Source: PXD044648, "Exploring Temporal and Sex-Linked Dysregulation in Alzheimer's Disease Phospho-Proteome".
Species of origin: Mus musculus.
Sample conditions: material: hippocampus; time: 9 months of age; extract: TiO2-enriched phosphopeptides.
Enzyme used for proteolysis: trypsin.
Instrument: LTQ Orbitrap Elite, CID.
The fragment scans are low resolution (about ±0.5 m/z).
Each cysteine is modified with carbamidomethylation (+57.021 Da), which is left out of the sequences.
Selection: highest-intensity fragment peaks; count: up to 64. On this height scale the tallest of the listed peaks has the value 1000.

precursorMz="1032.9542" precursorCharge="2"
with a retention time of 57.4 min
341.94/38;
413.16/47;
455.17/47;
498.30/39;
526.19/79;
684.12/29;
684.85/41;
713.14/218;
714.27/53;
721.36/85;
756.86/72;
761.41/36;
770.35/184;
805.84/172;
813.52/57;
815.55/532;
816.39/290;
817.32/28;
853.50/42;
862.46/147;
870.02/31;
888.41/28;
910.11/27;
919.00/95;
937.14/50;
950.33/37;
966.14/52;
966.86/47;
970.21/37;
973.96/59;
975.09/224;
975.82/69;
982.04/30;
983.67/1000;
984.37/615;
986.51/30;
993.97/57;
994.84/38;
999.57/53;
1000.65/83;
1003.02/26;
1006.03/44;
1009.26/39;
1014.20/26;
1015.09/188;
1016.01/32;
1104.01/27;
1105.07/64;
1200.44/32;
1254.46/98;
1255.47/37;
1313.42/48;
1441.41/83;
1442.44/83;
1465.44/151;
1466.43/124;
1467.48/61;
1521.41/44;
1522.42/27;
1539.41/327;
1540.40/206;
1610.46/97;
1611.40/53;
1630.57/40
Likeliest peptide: DIILAPESCEGS[Phospho]PSSAHSK (prob. 65%); else DIILAPESCEGSPSSAHS[Phospho]K (prob. 10%); else DIILAPESCEGSPSS[Phospho]AHSK (prob. 10%); else DIILAPESCEGSPS[Phospho]SAHSK (prob. 5%)
Measured neutral mass: 2063.894 Da
Fragment annotation for the leading candidate: 983.67 [precursor-H3PO4++] | 1539.41 [y14+] | 713.14 [y7+] | 1540.40 [y14+ isotope] | 770.35 [y14++] | 805.84 [y15++] | 862.46 [y16++] | 1254.46 [b12-H3PO4+] | 1610.46 [y15+] | 919.00 [y17++] | 721.36 [y14-H3PO4++] | 1441.41 [y14-H3PO4+] | 1442.44 [y13+] | 526.19 [b5+] | 756.86 [y15-H3PO4++] | 714.27 [y7+ isotope] | 1611.40 [y15+ isotope] | 1313.42 [y12+] | 455.17 [b4+] | 1521.41 [y14-H2O+] | 498.30 [a5+] | 341.94 [b3+] | 1255.47 [b12-H3PO4+ isotope]